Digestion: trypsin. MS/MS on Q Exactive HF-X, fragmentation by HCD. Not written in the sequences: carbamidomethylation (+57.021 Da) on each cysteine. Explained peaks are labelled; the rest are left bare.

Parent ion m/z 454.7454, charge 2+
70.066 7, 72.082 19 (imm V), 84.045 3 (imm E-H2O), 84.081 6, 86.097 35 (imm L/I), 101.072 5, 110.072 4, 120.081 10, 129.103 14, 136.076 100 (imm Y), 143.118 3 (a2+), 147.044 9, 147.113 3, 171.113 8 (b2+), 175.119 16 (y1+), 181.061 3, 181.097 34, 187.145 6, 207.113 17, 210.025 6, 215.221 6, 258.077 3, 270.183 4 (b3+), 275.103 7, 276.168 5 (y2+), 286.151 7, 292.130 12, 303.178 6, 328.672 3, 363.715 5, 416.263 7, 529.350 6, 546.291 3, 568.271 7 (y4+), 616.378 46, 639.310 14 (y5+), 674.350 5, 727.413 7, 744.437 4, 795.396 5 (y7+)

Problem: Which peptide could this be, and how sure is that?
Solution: LGVAYETR (99%)
Probable second peptide in the scan: YQSLIQR/2 at m/z 454.25, with b2+ 292.130, y2+ 303.178, y3+ 416.263, y4+ 529.350, y5+ 616.378, y6+ 744.437